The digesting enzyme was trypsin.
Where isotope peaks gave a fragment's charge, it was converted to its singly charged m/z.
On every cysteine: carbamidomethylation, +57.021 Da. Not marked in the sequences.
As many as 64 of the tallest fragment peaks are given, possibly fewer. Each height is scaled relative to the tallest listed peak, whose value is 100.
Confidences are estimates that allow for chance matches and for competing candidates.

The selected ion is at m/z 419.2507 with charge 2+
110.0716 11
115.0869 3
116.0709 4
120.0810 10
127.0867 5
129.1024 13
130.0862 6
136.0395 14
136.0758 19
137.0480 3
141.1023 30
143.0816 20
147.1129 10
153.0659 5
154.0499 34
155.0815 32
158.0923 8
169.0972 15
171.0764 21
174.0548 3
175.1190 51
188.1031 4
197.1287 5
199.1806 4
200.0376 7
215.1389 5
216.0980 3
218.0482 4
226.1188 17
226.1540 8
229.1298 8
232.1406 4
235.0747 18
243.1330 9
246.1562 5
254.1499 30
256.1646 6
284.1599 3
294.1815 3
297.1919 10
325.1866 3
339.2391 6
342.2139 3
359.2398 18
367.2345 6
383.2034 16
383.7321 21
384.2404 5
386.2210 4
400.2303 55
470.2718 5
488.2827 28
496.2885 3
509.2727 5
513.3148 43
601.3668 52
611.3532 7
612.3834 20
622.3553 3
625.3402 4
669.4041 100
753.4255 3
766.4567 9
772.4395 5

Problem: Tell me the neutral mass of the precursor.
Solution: The expression (m/z − 1.00728) × 2 evaluates to 836.487 Da.

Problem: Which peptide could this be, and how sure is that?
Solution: APGVLPQR
Reliability: almost certain, 99%

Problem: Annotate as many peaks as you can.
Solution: int(PG-CO) = 127.0867 | a2 = 141.1023 | int(PG) = 155.0815 | y1-NH3 = 158.0923 | b2 = 169.0972 | y1 = 175.1190 | b3 = 226.1188 | int(PGV) = 254.1499 | a4 = 297.1919 | b4 = 325.1866 | int(PGVL) = 367.2345 | y3-NH3 = 383.2034 | y7++ = 383.7321 | y3 = 400.2303 | y4-NH3 = 496.2885 | y4 = 513.3148 | y5 = 612.3834 | y6 = 669.4041 | y7 = 766.4567

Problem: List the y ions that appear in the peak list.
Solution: y1, y3, y4, y5, y6 and y7.

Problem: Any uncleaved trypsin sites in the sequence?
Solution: No, none.

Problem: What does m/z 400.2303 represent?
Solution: mz=400.2303; ion=y3; description=the last 3 residues (PQR), charge 1+

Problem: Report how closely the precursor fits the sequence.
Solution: From the calculated m/z, 419.2507, an error of 0.0 ppm follows.